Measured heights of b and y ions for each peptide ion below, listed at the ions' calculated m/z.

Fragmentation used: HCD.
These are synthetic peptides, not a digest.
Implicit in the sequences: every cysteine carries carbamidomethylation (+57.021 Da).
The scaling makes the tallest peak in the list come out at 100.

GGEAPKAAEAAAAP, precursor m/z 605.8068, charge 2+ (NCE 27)
{1095.543, 34} b13,{1024.506, 23} b12,{953.469, 17} b11
{896.484, 1} y10,{882.432, 15} b10,{811.394, 5} b9
{682.352, 3} b8,{548.785, 4} y12^2,{548.275, 6} b13^2
{512.757, 49} b12^2,{477.238, 100} b11^2,{441.719, 41} b10^2
{406.201, 2} b9^2,{315.130, 8} b4,{258.145, 2} y3
{244.093, 3} b3,{187.108, 22} y2,{116.071, 49} y1

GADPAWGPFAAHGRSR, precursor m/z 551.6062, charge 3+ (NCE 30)
{762.876, 8} y14^2,{705.363, 78} y13^2,{683.370, 1} y6
{656.837, 49} y12^2,{655.283, 2} b7,{621.318, 100} y11^2
{598.262, 5} b6,{528.278, 81} y10^2,{499.768, 20} y9^2
{412.183, 7} b5,{341.146, 3} b4,{244.093, 13} b3
{175.119, 3} y1,{129.066, 15} b2

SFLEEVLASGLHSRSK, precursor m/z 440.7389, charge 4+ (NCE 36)
{871.474, 39} y8,{784.442, 33} y7,{727.421, 13} y6
{614.337, 91} y5,{606.277, 15} b5,{528.301, 62} y10^2
{477.278, 71} y4,{471.759, 100} y9^2,{436.241, 99} y8^2
{392.725, 42} y7^2,{348.192, 14} b3,{307.672, 61} y5^2
{235.108, 53} b2,{147.113, 16} y1

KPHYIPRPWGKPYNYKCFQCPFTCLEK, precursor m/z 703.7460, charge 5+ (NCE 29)
{1054.470, 15} y8,{1051.503, 4} y24^3,{894.439, 100} y7
{874.428, 11} b20^3,{821.084, 11} b19^3,{809.365, 3} y12^2
{797.386, 20} y6,{778.398, 9} b18^3,{729.375, 6} b17^3
{680.885, 8} b11^2,{676.032, 4} b16^3,{650.318, 36} y5
{639.361, 9} b5,{633.334, 8} b15^3,{616.838, 9} b10^2
{549.270, 12} y4,{540.965, 3} b13^3,{527.738, 12} y8^2
{526.277, 3} b4,{447.723, 41} y7^2,{446.761, 5} b7^2
{389.239, 4} y3,{363.214, 3} b3,{276.155, 6} y2
{226.155, 42} b2,{147.113, 13} y1

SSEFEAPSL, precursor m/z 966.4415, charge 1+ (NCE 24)
{835.347, 5} b8,{792.377, 1} y7,{748.315, 7} b7
{663.335, 5} y6,{651.262, 100} b6,{580.225, 19} b5
{516.266, 5} y5,{451.182, 8} b4,{387.224, 44} y4
{316.187, 91} y3,{304.114, 5} b3,{219.134, 2} y2
{175.071, 1} b2

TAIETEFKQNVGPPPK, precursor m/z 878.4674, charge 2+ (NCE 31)
{1583.843, 6} y14,{1470.759, 32} y13,{1415.717, 4} b13
{1341.716, 45} y12,{1318.664, 13} b12,{1261.642, 7} b11
{1240.668, 30} y11,{1162.574, 8} b10,{1111.626, 59} y10
{1048.531, 9} b9,{964.557, 47} y9,{920.472, 4} b8
{836.462, 46} y8,{827.944, 7} y15^2,{792.425, 40} y14^2
{735.883, 25} y13^2,{708.404, 32} y7,{671.362, 27} y12^2
{659.836, 3} b12^2,{645.309, 15} b6,{620.838, 4} y11^2
{594.361, 20} y6,{581.791, 4} b10^2,{556.317, 9} y10^2
{516.266, 10} b5,{495.293, 83} y5,{482.782, 5} y9^2
{438.271, 94} y4,{415.219, 22} b4,{341.218, 100} y3
{286.176, 40} b3,{244.166, 30} y2,{173.092, 66} b2
{147.113, 10} y1

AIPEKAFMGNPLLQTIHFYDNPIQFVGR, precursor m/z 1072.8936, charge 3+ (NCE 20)
{1605.817, 24} y13,{1516.776, 31} y26^2,{1492.733, 26} y12
{1355.674, 35} y11,{1339.681, 100} y23^2,{1304.162, 87} y22^2
{1230.628, 56} y21^2,{1208.606, 46} y10,{1165.108, 100} y20^2
{1144.083, 65} b20^2,{1136.597, 26} y19^2,{1086.569, 20} b19^2
{1079.576, 44} y18^2,{1059.529, 30} b10,{1005.037, 26} b18^2
{931.503, 80} b17^2,{930.516, 59} y8,{888.465, 44} b8
{862.974, 20} b16^2,{816.473, 19} y7,{757.424, 22} b7
{746.870, 49} y12^2,{635.337, 16} b12^2,{610.356, 23} b6
{232.140, 20} y2,{175.119, 18} y1

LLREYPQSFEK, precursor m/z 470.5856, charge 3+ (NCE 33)
{987.526, 1} b8,{900.494, 3} b7,{735.367, 31} y6
{675.382, 100} b5,{648.833, 26} y10^2,{638.314, 20} y5
{592.291, 14} y9^2,{512.319, 35} b4,{510.256, 67} y4
{450.751, 1} b7^2,{423.224, 18} y3,{386.721, 9} b6^2
{383.277, 10} b3,{368.187, 27} y6^2,{338.195, 6} b5^2
{276.155, 23} y2,{256.663, 2} b4^2,{255.632, 1} y4^2
{227.175, 5} b2,{192.142, 1} b3^2,{147.113, 28} y1

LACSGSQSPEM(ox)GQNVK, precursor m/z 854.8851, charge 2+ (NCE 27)
{1562.657, 5} b15,{1524.642, 3} y14,{1463.589, 2} b14
{1364.611, 29} y13,{1349.546, 3} b13,{1277.579, 28} y12
{1220.558, 17} y11,{1164.466, 3} b11,{1133.526, 19} y10
{1017.431, 3} b10,{1005.467, 66} y9,{918.435, 100} y8
{821.382, 4} y7,{798.343, 11} y15^2,{791.335, 21} b8
{762.825, 42} y14^2,{704.303, 15} b7,{692.340, 12} y6
{682.809, 3} y13^2,{639.293, 3} y12^2,{610.782, 1} y11^2
{576.245, 6} b6,{545.304, 16} y5,{489.213, 6} b5
{488.283, 3} y4,{459.721, 1} y8^2,{432.191, 5} b4
{360.224, 13} y3,{345.159, 27} b3,{246.181, 6} y2
{185.128, 7} b2,{147.113, 11} y1

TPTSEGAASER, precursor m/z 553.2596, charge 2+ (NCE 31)
{1004.464, 7} y10,{907.412, 92} y9,{806.364, 90} y8
{719.332, 43} y7,{715.326, 2} b8,{590.289, 69} y6
{573.251, 2} b6,{533.268, 10} y5,{516.230, 6} b5
{502.736, 100} y10^2,{462.231, 16} y4,{454.209, 4} y9^2
{403.686, 2} y8^2,{391.194, 9} y3,{387.187, 6} b4
{304.162, 2} y2,{300.155, 9} b3,{199.108, 45} b2
{175.119, 11} y1

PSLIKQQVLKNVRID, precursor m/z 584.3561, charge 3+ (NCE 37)
{1340.801, 12} y11,{1212.706, 39} y10,{1084.647, 56} y9
{956.589, 50} y8,{857.520, 100} y7,{827.504, 65} y14^2
{783.988, 30} y13^2,{744.436, 98} y6,{727.446, 51} y12^2
{670.904, 99} y11^2,{616.341, 89} y5,{606.857, 26} y10^2
{502.298, 28} y4,{403.230, 19} y3,{398.240, 12} b7^2
{298.176, 42} b3,{185.092, 67} b2,{134.045, 32} y1

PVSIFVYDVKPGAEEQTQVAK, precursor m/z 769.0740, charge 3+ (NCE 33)
{1285.675, 14} y12,{1157.580, 100} y11,{1060.527, 17} y10
{1055.047, 21} y19^2,{954.989, 26} y17^2,{932.468, 11} y8
{831.920, 19} y15^2,{816.419, 15} b15^2,{643.341, 17} y12^2
{579.293, 32} y11^2,{546.325, 17} y5,{544.313, 12} b5
{397.245, 8} b4,{284.160, 57} b3,{218.150, 24} y2
{197.128, 73} b2,{147.113, 44} y1